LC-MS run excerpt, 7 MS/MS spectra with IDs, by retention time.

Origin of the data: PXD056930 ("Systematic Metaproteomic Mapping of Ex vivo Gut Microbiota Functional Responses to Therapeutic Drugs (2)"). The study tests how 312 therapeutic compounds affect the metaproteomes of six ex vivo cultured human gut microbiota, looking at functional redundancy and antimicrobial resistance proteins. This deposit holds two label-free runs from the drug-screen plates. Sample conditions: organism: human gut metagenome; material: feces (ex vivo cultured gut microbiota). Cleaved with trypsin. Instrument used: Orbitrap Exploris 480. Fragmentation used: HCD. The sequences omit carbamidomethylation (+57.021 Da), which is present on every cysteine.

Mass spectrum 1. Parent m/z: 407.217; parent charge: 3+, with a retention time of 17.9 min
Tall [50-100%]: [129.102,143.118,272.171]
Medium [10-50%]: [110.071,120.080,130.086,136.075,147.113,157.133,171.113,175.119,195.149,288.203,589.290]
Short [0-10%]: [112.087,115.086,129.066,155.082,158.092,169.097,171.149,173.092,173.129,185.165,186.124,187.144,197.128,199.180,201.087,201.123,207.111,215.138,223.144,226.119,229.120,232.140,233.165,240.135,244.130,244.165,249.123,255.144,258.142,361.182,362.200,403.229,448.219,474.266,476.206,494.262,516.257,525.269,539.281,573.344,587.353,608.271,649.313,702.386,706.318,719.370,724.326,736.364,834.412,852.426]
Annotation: 129.10 -> y1-18, 130.09 -> y1-17, 143.12 -> a2, 147.11 -> y1, 171.11 -> b2, 173.09 -> y3-17^2+, 258.14 -> y2-17, 362.20 -> y3, 516.26 -> y9-18^2+, 525.27 -> y9^2+, 608.27 -> y5, 736.36 -> y6
Call: AVEALKDMSQK
Posterior probability: 0.99
Alternatives: none
Mods: none; Monoisotopic mass: 1218.6278 Da; Residues whose order the peaks leave open: A1-V2, E3-L5, D7-M8, S9-Q10

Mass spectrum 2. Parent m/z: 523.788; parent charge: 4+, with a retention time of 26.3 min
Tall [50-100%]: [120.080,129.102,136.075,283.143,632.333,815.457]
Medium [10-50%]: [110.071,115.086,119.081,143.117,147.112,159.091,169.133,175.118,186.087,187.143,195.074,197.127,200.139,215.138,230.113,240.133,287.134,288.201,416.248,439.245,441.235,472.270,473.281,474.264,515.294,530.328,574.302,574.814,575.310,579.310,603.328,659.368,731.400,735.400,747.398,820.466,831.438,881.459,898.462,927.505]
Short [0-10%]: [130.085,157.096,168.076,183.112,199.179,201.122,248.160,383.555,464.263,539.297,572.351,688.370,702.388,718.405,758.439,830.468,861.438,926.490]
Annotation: 168.08 -> b2-18, 175.12 -> y1, 186.09 -> b2, 287.13 -> y2-17, 464.26 -> y9^2+, 474.26 -> y4, 574.30 -> b10-18^2+, 575.31 -> y5, 603.33 -> y16^3+, 632.33 -> y6, 731.40 -> y7, 830.47 -> y8
Call: QGVPCLRPEKPVVGTGIER
Posterior probability: 0.99
Alternatives: none
Mods: only the fixed ones; Monoisotopic mass: 2091.1259 Da; Residues whose order the peaks leave open: Q1-G2, P4-K10, G16-E18

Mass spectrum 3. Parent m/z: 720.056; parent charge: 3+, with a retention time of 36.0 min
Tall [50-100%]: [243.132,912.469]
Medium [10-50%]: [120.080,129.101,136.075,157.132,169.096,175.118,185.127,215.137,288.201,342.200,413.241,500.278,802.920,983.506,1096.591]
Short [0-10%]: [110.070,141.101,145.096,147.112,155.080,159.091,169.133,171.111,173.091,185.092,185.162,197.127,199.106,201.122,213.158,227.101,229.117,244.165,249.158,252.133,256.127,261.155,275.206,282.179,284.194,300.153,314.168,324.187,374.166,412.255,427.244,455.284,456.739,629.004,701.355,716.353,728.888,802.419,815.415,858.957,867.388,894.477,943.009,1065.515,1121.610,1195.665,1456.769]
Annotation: 110.07 -> immonium H, 120.08 -> immonium F, 129.10 -> y1-18, 145.10 -> a2, 147.11 -> y1, 155.08 -> b2-18, 173.09 -> b2, 256.13 -> b3-18, 275.21 -> y2, 629.00 -> y17^3+, 728.89 -> y13^2+, 802.42 -> y14^2+, 802.92 -> y14^2+ iso1, 858.96 -> y15^2+, 894.48 -> y16^2+, 943.01 -> y17^2+, 1121.61 -> y10, 1456.77 -> y13
Call: ATTPAIFPTHTEAFAEVVKK
Posterior probability: 0.90
Alternatives: none
Mods: none; Monoisotopic mass: 2157.1470 Da; Residues whose order the peaks leave open: A1-T2, P8-H10, T11-V18
Probable co-eluting peptide: IEVLAPVTDPDIR (2+), giving 175.12 -> y1, 243.13 -> b2, 288.20 -> y2, 342.20 -> b3, 455.28 -> b4, 500.28 -> y4, 716.35 -> y6, 815.42 -> y7, 912.47 -> y8, 983.51 -> y9, 1096.59 -> y10, 1195.67 -> y11

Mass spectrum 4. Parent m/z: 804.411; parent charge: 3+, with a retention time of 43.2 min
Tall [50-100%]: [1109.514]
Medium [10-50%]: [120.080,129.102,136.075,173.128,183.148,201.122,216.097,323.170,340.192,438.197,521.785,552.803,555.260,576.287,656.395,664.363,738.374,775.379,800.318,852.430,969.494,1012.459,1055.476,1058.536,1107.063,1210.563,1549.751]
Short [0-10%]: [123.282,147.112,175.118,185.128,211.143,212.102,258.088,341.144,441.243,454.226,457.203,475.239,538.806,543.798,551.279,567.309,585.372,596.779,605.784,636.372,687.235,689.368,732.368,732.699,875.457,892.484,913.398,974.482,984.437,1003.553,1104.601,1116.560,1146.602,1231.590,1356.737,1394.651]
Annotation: 129.10 -> y1-18, 147.11 -> y1, 201.12 -> y2-17, 457.20 -> b8^2+, 656.40 -> y6, 687.24 -> b6, 800.32 -> b7, 913.40 -> b8, 984.44 -> b9, 1055.48 -> b10, 1146.60 -> y10, 1356.74 -> y12, 1394.65 -> b13
Call: HGETDM[Oxidation]IIAAPIETM[Oxidation]IPEIVAK
Posterior probability: 0.90
Alternatives: none
Mods: oxidation on M6 and oxidation on M15; Monoisotopic mass: 2410.2124 Da; Residues whose order the peaks leave open: H1-M6, P11-I12, T14-I16, P17-A21

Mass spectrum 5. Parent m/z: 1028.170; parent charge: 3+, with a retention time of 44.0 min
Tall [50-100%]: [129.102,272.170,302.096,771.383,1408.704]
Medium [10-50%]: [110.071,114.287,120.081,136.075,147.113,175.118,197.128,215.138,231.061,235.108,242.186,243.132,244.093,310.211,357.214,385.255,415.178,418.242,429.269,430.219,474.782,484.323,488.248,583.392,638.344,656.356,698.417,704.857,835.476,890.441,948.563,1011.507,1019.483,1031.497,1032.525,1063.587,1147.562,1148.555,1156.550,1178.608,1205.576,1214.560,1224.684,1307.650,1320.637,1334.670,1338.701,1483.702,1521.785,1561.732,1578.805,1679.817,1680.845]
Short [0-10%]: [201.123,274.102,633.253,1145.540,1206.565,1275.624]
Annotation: 110.07 -> immonium H, 136.08 -> immonium Y, 175.12 -> y1, 197.13 -> internal IT-18, 215.14 -> internal IT, 231.06 -> b2, 242.19 -> internal LK, 244.09 -> internal NE, 272.17 -> y2, 274.10 -> a3, 302.10 -> b3, 310.21 -> internal VLP, 357.21 -> internal KLD, 385.26 -> y3, 415.18 -> b4, 418.24 -> y7^2+, 474.78 -> y8^2+, 484.32 -> y4, 583.39 -> y5, 633.25 -> internal PYNEE, 638.34 -> b6-18, 656.36 -> b6, 698.42 -> y6, 704.86 -> y12^2+, 771.38 -> b7, 835.48 -> y7, 948.56 -> y8, 1031.50 -> b9, 1063.59 -> y9, 1145.54 -> b10, 1147.56 -> y20-18^2+, 1156.55 -> y20^2+, 1178.61 -> y10, 1307.65 -> y11, 1334.67 -> y23^2+, 1408.70 -> y12, 1521.79 -> y13, 1578.81 -> y14
Call: DDALKLDPYNEETGITEDDIHDVVLPR
Posterior probability: 0.99
Alternatives: none
Mods: none; Monoisotopic mass: 3081.4779 Da; Residues whose order the peaks leave open: K5-L6, P8-Y9, E11-T13

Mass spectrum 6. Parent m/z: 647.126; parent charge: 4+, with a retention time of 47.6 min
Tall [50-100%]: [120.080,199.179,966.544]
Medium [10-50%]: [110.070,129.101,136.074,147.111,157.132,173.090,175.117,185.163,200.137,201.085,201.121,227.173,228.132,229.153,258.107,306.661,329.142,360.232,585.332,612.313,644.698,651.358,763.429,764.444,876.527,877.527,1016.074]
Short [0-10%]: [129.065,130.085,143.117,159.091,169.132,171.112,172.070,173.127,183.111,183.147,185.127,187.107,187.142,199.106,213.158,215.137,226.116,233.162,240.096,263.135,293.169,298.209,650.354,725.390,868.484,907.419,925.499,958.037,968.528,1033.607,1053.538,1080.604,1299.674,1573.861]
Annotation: 110.07 -> immonium H, 159.09 -> y4^3+, 175.12 -> y1, 199.18 -> a2, 227.17 -> b2, 298.21 -> b3, 306.66 -> y5^2+, 329.14 -> internal AEQ, 360.23 -> y3, 612.31 -> y5, 644.70 -> y17^3+, 725.39 -> y6, 763.43 -> y20^3+, 868.48 -> y15^2+, 958.04 -> y17-17^2+, 966.54 -> y17^2+, 1016.07 -> y18^2+
Call: IIAEQVPVIERVEALSLIHDGKR
Posterior probability: 0.90
Alternatives: none
Mods: none; Monoisotopic mass: 2584.4701 Da; Residues whose order the peaks leave open: E4-Q5, P7-V8, I9-L17, G21-K22

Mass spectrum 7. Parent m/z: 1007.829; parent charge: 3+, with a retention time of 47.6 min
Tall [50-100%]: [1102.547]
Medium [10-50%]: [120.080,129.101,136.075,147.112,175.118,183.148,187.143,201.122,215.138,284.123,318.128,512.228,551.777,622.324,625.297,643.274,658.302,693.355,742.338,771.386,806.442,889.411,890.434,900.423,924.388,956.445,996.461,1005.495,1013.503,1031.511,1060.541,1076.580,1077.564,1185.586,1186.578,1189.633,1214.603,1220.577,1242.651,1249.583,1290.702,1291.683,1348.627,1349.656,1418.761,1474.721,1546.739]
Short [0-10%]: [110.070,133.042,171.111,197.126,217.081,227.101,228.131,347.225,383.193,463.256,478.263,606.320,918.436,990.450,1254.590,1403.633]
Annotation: 129.10 -> y1-18, 147.11 -> y1, 284.12 -> internal PEG, 318.13 -> b3, 347.23 -> y3, 383.19 -> internal PEGV, 478.26 -> y4, 512.23 -> internal PEGVE, 551.78 -> y10^2+, 606.32 -> y5, 625.30 -> y11^2+, 643.27 -> internal PEGVEM, 658.30 -> b7-18, 771.39 -> b8-18, 890.43 -> a9, 900.42 -> b9-18, 918.44 -> b9, 1005.50 -> y9, 1013.50 -> b10-18, 1031.51 -> b10, 1102.55 -> y10, 1185.59 -> y11-64, 1249.58 -> y11, 1348.63 -> y12
Call: TTDVTGTIELPEGVEMVM[Oxidation]PGDNIQMTVK
Posterior probability: 0.90
Alternatives: none
Mods: oxidation on M18; Monoisotopic mass: 3020.4392 Da; Residues whose order the peaks leave open: T1-D3, V4-E9, P11-M16, G20-I23, T26-V27